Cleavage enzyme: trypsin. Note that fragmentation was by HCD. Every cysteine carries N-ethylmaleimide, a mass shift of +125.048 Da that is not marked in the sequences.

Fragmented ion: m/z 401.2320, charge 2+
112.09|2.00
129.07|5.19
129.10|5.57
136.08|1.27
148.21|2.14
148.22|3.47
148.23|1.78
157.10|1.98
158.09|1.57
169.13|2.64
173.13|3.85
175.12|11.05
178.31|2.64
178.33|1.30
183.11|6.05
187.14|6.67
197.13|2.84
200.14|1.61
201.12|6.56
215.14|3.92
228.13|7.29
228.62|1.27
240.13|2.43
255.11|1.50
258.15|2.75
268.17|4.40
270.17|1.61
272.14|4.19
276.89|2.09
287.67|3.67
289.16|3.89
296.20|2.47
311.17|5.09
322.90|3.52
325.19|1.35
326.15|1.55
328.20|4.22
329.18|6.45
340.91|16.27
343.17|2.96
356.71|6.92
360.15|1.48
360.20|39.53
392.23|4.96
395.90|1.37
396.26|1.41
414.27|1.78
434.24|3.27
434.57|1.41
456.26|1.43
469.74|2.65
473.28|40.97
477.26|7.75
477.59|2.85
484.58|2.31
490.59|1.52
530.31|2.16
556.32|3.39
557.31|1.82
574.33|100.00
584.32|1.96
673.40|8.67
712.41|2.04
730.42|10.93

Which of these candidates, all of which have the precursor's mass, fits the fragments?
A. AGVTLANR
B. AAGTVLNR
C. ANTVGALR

The answer is AGVTLANR, option A. b and y ions that find a matching peak: 11 for A, 3 for B and 2 for C.

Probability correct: 0.99
Assigned peaks: imm(R-NH3) at 112.09; b(2)+ at 129.07; int GV-CO at 129.10; int GV at 157.10; y(1)-NH3+ at 158.09; int VT-CO at 173.13; y(1)+ at 175.12; int VT-H2O at 183.11; int TL-CO at 187.14; int TL-H2O at 197.13; a(3)+ at 200.14; int VT at 201.12; int TL at 215.14; b(3)+ at 228.13; int GVT-H2O at 240.13; int GVT at 258.15; y(2)-NH3+ at 272.14; y(5)++ at 287.67; y(2)+ at 289.16; b(4)-H2O+ at 311.17; y(6)-H2O++ at 328.20; b(4)+ at 329.18; y(3)-NH3+ at 343.17; y(7)-H2O++ at 356.71; y(3)+ at 360.20; parent-H2O++ at 392.23; y(4)-NH3+ at 456.26; y(4)+ at 473.28; y(5)-H2O+ at 556.32; y(5)-NH3+ at 557.31; y(5)+ at 574.33; y(6)+ at 673.40; y(7)-H2O+ at 712.41; y(7)+ at 730.42